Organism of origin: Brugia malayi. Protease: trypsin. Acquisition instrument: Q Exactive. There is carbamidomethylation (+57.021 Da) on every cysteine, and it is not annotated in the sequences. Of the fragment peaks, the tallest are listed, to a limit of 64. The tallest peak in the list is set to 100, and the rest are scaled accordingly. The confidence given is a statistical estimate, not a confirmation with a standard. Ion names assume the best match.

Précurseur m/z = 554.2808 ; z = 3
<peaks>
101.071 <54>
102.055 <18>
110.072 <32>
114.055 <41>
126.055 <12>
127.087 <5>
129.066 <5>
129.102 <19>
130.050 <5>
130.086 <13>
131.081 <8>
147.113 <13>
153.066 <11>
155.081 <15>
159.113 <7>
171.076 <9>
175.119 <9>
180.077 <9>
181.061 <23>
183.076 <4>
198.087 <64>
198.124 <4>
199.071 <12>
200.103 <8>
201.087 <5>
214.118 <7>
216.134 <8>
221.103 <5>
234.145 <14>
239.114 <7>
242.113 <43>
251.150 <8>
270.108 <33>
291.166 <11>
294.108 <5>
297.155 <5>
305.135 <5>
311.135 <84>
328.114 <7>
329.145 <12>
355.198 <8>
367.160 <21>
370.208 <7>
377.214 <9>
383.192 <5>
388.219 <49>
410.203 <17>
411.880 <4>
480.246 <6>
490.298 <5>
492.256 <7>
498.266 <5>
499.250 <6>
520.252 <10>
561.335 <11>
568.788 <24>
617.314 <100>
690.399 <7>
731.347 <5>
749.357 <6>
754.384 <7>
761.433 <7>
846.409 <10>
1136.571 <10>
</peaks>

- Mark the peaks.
  - 311.14: b3-18
- 101.07: imm Q
- 388.22: y4
- 242.11: b2
- 114.06: b1
- 270.11: int. PGD
- 110.07: imm H
- 568.79: y11(2+)
- 367.16: int. PPGD
- 129.10: y1-18
- 410.20: b4-18
- 155.08: int. PG
- 234.15: y2
- 147.11: y1
- 130.09: y1-17
- 329.15: b3
- 291.17: y3
- 520.25: int. PGDIH
- 1136.57: y11
- 216.13: y2-18
- 251.15: int. IH
- 214.12: a2
- 239.11: int. HT
- 370.21: y4-18
- 754.38: y7
- 499.25: y5-17
- 480.25: int. PPGDI
- 749.36: b15-17(2+)
- 127.09: int. PG-28
- 383.19: int. PGDI
- 221.10: int. HT-18
- 498.27: y5-18

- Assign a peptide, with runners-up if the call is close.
  [Acetyl]-AQSVPPGDIHTQPGSK (0.99)

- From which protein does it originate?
  Major sperm protein (Bm5772, A0A0J9XNX3), residues 2 to 17.

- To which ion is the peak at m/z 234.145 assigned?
  At m/z 234.145 the ion is y2, which denotes the last 2 residues (SK), charge 1+.